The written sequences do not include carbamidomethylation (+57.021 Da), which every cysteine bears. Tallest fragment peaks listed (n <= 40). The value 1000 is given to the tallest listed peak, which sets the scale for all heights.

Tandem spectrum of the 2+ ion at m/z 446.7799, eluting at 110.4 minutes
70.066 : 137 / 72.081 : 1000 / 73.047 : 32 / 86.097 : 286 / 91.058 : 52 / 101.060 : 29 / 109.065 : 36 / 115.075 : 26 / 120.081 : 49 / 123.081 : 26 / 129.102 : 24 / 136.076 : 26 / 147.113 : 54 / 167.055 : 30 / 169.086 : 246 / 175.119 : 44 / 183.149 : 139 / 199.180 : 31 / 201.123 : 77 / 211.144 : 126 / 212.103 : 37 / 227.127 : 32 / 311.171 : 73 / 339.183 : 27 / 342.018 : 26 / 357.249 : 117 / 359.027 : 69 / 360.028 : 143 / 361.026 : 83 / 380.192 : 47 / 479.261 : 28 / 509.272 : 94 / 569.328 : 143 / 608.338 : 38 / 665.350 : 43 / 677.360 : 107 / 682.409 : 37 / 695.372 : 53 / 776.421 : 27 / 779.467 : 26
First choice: LPLPDPLK (confidence 0.95)
PTMs: none
Elemental formula: C43H73N9O11
Theoretical neutral mass: 891.5430 Da
Stretches of unproven order: P4-D5, P6-L7
Assignments:
y1: 147.113
y3: 357.249
y5: 569.328
y6: 682.409
y7: 779.467
b2: 211.144
y1-H2O: 129.102
a2: 183.149
P immonium: 70.066
L/I immonium: 86.097

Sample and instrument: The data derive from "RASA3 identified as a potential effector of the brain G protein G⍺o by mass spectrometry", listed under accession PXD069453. Derived from Mus musculus. Experimental condition: material: whole brain lysate immunoprecipitate; treatment: anti-Gαo IP, GDP; dose: 100 µM nucleotide; extract: gel plug in-gel tryptic digest. Peptides were generated by digestion with trypsin. The spectra come from Q Exactive Plus, and fragmentation was by HCD.